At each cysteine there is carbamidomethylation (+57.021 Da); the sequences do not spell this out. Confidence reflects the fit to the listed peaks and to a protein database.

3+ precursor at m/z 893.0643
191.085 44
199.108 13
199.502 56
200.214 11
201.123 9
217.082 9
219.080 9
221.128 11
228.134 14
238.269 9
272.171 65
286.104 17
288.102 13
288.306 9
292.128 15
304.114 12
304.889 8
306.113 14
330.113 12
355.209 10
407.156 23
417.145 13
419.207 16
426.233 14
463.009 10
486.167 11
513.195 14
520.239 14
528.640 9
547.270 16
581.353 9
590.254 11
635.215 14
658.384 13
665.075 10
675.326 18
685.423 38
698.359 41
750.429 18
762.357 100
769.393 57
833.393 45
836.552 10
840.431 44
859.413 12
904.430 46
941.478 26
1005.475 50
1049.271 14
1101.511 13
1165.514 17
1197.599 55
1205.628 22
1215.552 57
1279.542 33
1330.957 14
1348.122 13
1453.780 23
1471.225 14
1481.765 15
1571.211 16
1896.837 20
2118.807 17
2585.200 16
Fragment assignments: [(272.171, "y2 +PR"), (419.207, "y3 +M[Oxidation]"), (547.270, "y4 +Q"), (675.326, "y5 +Q"), (762.357, "y6 +S"), (833.393, "y7 +A"), (904.430, "y8 +A"), (1005.475, "y9 +T"), (1165.514, "y10 +C"), (1279.542, "y11 +N"), (219.080, "b2 +SM"), (306.113, "b3 +S"), (355.209, "y3-CH4SO"), (698.359, "y6-CH4SO"), (769.393, "y7-CH4SO"), (840.431, "y8-CH4SO"), (941.478, "y9-CH4SO"), (1101.511, "y10-CH4SO"), (1215.552, "y11-CH4SO"), (288.102, "b3-H2O"), (417.145, "b4-H2O"), (635.215, "b6-H2O"), (191.085, "a2"), (286.104, "internal SES-H2O"), (292.128, "internal GYA"), (304.114, "internal SES"), (407.156, "internal DGYA")]
Sequence: SMSESMLIDGYALNCTAASQQM[Oxidation]PR (99%)
Modifications: oxidation on M22
Elemental formula: C108H177N31O40S4
Intensity explained: 58%
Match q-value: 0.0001
Observed mass: 2676.171 Da
Order not fixed by the main ion series: S1-M2, E4-L13, P23-R24

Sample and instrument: Sample species: Schistosoma mansoni. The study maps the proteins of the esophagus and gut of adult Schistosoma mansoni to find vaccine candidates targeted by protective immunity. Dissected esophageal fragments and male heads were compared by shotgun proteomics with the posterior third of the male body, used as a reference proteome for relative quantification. Conditions of this sample: material: esophageal fragment; time: adult, 45 days after mouse infection. Proteolytic enzyme: trypsin.